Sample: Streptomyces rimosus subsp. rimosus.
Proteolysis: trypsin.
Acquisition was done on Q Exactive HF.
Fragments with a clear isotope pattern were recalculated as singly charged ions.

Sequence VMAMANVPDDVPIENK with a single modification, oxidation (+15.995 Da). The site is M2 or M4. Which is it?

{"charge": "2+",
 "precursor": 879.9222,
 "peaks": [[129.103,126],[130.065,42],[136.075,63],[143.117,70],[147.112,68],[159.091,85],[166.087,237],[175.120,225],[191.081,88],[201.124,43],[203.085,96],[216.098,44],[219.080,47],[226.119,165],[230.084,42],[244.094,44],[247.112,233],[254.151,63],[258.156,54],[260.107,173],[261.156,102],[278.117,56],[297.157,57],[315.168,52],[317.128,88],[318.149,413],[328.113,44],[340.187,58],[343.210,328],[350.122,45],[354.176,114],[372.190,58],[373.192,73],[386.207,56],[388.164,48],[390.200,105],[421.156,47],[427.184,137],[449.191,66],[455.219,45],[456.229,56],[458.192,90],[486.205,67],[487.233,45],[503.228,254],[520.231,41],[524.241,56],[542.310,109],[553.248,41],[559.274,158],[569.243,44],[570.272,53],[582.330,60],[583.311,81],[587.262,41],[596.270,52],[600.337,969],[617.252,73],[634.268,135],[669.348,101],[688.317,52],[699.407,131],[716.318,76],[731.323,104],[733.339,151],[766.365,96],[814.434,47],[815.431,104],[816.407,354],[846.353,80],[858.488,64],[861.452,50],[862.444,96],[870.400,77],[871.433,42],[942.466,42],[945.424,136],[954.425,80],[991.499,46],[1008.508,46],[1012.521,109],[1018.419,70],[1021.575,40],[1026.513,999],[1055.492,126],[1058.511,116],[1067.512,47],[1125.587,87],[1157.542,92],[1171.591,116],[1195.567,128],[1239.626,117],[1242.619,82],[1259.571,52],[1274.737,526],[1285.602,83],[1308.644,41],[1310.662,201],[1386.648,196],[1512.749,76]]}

Supporting ion data: b2 at 247.112, b3 at 318.149 and y14 at 1512.749. Fit: M2, not M4. It is on M2, making the peptide VM[Oxidation]AMANVPDDVPIENK.

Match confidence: near certain
Explained peaks: 1026.513 (y9), 600.337 (y5), 318.149 (b3), 247.112 (b2), 1310.662 (y12), 733.339 (b7), 427.184 (VPDD internal), 945.424 (b9), 634.268 (b6), 699.407 (y6), 129.103 (y1-H2O), 1239.626 (y11), 390.200 (y3), 261.156 (y2), 317.128 (MAN internal), 1125.587 (y10), 583.311 (y5-NH3), 716.318 (b7-NH3), 1512.749 (y14), 617.252 (b6-NH3), 147.112 (y1), 449.191 (b4), 254.151 (b3-CH4SO), 582.330 (y5-H2O), 372.190 (y3-H2O), 340.187 (PIE internal), 456.229 (y8-H2O^2), 570.272 (b6-CH4SO), 388.164 (AMAN internal), 421.156 (M[Oxidation]AMA internal), 814.434 (y7), 1008.508 (y9-H2O), 350.122 (M[Oxidation]AM internal), 328.113 (PDD internal), 520.231 (b5)